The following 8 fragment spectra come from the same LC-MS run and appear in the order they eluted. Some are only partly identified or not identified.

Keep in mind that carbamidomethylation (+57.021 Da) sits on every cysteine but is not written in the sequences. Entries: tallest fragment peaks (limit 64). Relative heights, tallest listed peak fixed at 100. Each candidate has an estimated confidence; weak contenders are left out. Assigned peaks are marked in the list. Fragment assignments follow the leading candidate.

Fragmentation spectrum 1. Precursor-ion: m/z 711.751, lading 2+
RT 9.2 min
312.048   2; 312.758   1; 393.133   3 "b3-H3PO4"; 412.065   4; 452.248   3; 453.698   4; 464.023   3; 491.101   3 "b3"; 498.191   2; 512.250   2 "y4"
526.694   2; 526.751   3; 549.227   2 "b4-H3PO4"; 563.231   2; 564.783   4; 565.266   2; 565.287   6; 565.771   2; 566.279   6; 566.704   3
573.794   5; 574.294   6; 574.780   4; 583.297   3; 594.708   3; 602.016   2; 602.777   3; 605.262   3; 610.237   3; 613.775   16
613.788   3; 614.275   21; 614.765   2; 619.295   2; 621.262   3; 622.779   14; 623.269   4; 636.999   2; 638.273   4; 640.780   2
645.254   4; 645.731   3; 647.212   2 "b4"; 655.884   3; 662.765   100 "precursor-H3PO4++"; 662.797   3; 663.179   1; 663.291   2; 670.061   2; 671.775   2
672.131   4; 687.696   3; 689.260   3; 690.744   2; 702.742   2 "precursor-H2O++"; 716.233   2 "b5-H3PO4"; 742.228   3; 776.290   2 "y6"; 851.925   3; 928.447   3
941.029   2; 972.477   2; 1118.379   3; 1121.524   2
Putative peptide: S(+79.97)RS(+79.97)RS(+79.97)PYSSR
Probability: 0.15
Close rivals: S(+79.97)RS(+79.97)RSPY(+79.97)SSR (prob. 0.05)

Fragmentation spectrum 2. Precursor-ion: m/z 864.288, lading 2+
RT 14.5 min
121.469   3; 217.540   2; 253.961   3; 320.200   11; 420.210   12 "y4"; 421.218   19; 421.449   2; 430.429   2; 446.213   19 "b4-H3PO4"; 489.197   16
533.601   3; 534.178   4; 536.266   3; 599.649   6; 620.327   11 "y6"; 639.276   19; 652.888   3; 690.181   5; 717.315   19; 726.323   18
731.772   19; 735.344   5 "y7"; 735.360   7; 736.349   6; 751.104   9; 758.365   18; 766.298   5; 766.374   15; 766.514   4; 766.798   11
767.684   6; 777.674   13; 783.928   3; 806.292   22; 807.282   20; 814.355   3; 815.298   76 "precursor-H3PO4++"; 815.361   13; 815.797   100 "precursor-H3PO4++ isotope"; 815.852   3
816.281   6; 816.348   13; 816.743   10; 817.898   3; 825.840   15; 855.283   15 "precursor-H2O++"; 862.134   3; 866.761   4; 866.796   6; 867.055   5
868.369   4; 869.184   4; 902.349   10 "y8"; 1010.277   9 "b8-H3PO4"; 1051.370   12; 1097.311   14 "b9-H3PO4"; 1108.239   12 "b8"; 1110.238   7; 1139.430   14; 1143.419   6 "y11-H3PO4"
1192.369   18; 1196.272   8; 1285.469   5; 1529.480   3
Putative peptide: RYS(+79.97)GS(+79.97)DS(+79.97)DSISEGK
Probability: 0.45
Close rivals: RY(+79.97)SGS(+79.97)DS(+79.97)DSISEGK (prob. 0.10)

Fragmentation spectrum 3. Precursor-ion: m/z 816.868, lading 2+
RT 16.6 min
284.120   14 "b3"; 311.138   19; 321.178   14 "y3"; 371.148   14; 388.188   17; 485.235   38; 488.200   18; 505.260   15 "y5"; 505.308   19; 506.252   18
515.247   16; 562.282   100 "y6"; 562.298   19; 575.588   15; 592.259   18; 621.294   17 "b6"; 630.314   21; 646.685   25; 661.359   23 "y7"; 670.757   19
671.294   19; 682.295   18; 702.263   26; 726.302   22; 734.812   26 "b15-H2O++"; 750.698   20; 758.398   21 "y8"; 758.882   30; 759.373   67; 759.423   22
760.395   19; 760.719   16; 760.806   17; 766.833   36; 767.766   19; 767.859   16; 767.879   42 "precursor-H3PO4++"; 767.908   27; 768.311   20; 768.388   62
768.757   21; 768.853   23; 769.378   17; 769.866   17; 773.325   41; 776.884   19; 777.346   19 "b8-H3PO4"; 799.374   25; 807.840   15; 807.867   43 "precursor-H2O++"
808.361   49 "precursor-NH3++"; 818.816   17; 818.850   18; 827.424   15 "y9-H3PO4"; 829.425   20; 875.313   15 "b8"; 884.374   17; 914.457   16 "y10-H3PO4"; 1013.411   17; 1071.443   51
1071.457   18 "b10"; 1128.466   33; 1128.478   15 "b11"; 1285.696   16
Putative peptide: PEGSLHSS(+79.97)PVGPSSSK
Probability: 0.55
Close rivals: PEGSLHS(+79.97)SPVGPSSSK (prob. 0.40)

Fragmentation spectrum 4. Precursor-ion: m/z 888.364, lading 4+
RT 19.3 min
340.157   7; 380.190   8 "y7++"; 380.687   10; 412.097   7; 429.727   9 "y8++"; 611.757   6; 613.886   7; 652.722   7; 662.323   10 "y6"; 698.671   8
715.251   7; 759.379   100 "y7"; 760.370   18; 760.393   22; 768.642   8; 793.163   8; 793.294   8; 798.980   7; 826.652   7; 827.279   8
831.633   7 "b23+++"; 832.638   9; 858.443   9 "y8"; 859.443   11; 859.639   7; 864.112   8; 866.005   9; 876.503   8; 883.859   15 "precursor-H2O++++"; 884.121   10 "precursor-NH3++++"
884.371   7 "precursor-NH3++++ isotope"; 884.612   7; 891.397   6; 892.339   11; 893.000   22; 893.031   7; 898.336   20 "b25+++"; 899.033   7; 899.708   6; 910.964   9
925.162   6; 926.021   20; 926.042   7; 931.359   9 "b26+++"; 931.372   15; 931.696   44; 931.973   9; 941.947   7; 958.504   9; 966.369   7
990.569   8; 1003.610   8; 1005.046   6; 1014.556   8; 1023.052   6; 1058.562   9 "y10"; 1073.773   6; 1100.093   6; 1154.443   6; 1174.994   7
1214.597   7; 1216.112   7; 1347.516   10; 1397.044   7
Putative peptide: S(+79.97)SSQRS(+79.97)PS(+79.97)PGPNHTSNSSNASNATVVPQNSSAR
Probability: 0.15
Close rivals: SS(+79.97)SQRS(+79.97)PS(+79.97)PGPNHTSNSSNASNATVVPQNSSAR (prob. 0.05); S(+79.97)S(+79.97)SQRSPS(+79.97)PGPNHTSNSSNASNATVVPQNSSAR (prob. 0.05)

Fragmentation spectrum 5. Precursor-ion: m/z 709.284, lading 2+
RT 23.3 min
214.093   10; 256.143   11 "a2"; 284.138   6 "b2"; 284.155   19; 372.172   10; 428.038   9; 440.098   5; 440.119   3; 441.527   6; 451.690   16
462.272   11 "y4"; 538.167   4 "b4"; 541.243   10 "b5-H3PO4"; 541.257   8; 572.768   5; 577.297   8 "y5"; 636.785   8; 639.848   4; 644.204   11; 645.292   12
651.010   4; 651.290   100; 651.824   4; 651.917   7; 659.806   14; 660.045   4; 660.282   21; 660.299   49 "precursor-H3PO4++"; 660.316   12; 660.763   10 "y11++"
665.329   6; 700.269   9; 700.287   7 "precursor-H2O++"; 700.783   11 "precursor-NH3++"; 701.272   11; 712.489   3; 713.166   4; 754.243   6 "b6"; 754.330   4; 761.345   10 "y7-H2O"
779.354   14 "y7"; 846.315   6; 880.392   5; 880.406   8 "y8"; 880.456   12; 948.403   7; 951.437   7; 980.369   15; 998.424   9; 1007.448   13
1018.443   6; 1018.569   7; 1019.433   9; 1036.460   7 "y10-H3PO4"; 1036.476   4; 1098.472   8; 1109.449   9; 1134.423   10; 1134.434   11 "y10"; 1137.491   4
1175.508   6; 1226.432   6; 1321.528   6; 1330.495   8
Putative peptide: PWS(+79.97)STDSDSSLR
Probability: 0.50
Close rivals: PWSS(+79.97)TDSDSSLR (prob. 0.45)

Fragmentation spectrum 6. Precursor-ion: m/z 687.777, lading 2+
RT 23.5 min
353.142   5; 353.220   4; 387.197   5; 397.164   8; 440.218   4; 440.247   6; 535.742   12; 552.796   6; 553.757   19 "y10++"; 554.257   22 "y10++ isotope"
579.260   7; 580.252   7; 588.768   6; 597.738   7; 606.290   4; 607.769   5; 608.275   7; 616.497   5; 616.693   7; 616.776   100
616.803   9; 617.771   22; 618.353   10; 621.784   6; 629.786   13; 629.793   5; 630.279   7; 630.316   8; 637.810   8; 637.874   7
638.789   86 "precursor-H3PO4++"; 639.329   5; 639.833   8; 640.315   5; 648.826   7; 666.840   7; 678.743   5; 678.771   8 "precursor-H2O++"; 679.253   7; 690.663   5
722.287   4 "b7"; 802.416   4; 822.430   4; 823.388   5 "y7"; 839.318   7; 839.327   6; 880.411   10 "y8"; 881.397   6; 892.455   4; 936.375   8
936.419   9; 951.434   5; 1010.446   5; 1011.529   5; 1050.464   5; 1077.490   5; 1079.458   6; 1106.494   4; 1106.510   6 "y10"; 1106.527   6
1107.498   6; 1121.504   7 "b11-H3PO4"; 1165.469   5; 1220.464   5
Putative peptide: TS(+79.97)PEGGIHLSCH
Probability: 0.60
Close rivals: T(+79.97)SPEGGIHLSCH (prob. 0.10)

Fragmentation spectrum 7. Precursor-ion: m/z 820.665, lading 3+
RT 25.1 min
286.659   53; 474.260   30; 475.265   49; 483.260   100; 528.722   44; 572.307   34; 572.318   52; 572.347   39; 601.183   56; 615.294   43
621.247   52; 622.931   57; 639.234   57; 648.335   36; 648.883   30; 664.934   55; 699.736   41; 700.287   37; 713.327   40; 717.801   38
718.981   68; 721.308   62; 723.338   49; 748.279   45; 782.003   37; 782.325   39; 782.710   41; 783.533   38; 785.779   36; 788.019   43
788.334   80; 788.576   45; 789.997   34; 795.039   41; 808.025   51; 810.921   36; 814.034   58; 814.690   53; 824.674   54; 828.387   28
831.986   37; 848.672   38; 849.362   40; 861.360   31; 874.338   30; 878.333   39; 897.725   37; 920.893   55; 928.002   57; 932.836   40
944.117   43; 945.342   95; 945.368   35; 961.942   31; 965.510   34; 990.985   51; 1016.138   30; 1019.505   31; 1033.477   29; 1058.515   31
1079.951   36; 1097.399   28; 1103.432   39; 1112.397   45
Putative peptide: unassigned

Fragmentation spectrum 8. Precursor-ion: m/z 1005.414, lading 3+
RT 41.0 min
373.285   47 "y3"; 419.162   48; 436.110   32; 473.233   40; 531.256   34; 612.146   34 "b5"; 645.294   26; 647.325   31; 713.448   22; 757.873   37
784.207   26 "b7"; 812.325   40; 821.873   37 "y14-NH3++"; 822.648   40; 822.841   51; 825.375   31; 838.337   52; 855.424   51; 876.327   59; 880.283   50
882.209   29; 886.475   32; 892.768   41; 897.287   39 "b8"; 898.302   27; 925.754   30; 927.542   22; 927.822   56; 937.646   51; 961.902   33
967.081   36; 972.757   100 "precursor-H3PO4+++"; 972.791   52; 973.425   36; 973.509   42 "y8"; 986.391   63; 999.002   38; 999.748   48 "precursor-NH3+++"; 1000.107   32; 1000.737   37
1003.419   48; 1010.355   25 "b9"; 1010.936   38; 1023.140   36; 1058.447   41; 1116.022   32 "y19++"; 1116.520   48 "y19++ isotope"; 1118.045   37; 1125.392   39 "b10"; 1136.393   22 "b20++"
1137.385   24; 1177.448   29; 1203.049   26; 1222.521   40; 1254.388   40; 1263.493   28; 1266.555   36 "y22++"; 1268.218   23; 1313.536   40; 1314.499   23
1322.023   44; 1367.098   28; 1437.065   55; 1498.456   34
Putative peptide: DS(+79.97)AEEGDLLDDDDNEDRGDDQLELIK
Probability: 0.45

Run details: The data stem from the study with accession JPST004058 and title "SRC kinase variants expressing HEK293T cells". Derived from Homo sapiens. The digesting enzyme was trypsin.